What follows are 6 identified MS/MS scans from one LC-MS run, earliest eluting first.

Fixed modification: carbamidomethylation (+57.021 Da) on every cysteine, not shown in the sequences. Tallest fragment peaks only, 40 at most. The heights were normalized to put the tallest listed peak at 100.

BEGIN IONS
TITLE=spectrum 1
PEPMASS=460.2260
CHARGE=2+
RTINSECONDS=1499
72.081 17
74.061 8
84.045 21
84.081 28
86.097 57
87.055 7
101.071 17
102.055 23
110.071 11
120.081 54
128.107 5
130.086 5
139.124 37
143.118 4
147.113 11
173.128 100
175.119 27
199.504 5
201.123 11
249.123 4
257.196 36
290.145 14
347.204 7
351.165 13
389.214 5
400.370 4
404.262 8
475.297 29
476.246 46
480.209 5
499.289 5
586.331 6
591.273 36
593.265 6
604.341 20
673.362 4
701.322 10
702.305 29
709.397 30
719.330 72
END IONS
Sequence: SIQDSVDR
Probability: 99%
Calculated monoisotopic mass: 918.4407 Da; Error: -3.5 ppm; Observed mass: 918.437 Da
Assignments: a2 (173.128), y6 (719.330), imm. L/I (86.097), y4 (476.246), y5 (591.273), y6-NH3 (702.305), y1 (175.119), imm. Q-NH3 (84.045), imm. Q (101.071), imm. V (72.081), y2 (290.145), y6-H2O++ (351.165), b2 (201.123), y6-H2O (701.322), y3 (389.214)

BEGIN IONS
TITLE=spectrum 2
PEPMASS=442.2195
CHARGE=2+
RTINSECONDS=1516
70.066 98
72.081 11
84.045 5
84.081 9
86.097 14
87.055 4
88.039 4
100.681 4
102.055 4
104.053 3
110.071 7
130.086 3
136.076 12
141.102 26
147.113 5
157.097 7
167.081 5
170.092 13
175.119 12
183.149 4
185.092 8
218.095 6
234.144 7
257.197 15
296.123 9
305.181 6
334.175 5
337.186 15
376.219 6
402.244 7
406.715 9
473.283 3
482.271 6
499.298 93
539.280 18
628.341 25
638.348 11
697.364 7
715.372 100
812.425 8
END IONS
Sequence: NMVYAASK
Probability: 99%
Calculated monoisotopic mass: 882.4269 Da; Error: -2.8 ppm; Observed mass: 882.424 Da
Assignments: y5 (539.280), imm. Y (136.076), imm. V (72.081), y6 (638.348), imm. K-NH3 (84.081), y2 (234.144), y3 (305.181), a2 (218.095), y4 (376.219), y1 (147.113), a1 (87.055), y1-NH3 (130.086), imm. M (104.053)
Likely also present: APSEPNLR (2+, m/z 442.23): y1 (175.119), y3 (402.244), y4 (499.298), y5 (628.341), y6 (715.372), y7 (812.425)

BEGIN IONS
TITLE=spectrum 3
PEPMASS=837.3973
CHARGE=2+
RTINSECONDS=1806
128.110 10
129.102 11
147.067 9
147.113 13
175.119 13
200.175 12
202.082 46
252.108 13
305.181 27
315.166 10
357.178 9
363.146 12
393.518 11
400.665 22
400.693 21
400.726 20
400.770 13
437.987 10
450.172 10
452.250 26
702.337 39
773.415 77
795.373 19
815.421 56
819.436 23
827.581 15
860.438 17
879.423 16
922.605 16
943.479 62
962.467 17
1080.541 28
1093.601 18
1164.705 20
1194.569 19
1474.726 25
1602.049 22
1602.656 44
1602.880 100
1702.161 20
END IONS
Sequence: SNLTNHQLAM(+15.99)VCNR
Probability: 90%
Calculated monoisotopic mass: 1672.7774 Da; Error: +1.6 ppm; Observed mass: 1672.780 Da
Assignments: y8-CH4SO (943.479), y7-CH4SO (815.421), b2 (202.082), y6-CH4SO (702.337), y9-CH4SO (1080.541), b7 (795.373), b9-NH3 (962.467), y7 (879.423), y1 (175.119), b3 (315.166)

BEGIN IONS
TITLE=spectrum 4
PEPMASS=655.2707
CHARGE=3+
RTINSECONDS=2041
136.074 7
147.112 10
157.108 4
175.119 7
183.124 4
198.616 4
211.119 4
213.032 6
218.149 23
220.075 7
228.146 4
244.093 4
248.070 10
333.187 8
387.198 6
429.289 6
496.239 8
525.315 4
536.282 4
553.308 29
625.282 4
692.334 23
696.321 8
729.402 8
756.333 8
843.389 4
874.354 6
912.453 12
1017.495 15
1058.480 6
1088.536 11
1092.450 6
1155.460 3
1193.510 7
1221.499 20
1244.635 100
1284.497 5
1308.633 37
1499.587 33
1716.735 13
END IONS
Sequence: SCSQEERDEFAEYDAK
Probability: 90%
Calculated monoisotopic mass: 1962.7902 Da; Error: +0.1 ppm; Observed mass: 1962.790 Da
Assignments: y2 (218.149), y14 (1716.735), y1 (147.112), b2 (248.070), y4 (496.239), y6 (696.321), imm. Y (136.074), a2 (220.075), y7 (843.389), y5 (625.282)

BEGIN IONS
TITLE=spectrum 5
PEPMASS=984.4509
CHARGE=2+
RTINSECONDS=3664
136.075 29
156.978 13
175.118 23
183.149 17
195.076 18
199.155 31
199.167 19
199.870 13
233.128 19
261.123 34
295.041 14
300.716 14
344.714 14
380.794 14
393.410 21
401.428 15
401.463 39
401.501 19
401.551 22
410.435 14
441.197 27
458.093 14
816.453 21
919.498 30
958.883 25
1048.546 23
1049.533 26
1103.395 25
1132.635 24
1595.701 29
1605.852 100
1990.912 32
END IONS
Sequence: YPLSNDDDEFQNELIR
Probability: 90%
Calculated monoisotopic mass: 1966.8908 Da; Error: -1.8 ppm; Observed mass: 1966.887 Da
Assignments: b2 (261.123), y7 (919.498), imm. Y (136.075), y8 (1048.546), y1 (175.118), a2 (233.128)

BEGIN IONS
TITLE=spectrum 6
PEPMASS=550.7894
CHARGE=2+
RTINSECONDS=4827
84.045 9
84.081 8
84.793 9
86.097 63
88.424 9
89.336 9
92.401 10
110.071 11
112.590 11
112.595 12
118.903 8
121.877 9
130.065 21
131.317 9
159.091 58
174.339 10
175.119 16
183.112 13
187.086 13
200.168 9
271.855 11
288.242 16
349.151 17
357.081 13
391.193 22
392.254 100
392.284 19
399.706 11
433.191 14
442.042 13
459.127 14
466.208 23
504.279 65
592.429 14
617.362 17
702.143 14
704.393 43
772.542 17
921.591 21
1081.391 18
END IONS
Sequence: (-17.03)-QVWSLITDR
Probability: 99%
Calculated monoisotopic mass: 1099.5662 Da; Error: -1.8 ppm; Observed mass: 1099.564 Da
Assignments: y4 (504.279), imm. L/I (86.097), imm. W (159.091), y6 (704.393), b4-H2O (466.208), y3 (391.193), y5 (617.362), y1 (175.119), a2 (183.112), a1 (84.045)

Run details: Taxon: Schistosoma mansoni. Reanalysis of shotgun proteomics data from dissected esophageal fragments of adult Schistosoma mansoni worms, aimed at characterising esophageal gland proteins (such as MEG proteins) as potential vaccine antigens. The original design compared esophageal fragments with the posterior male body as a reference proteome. Conditions of this sample: material: esophageal fragment of adult worm; time: adult, 45 days after mouse infection. For digestion, trypsin was used. MS used: Q Exactive HF.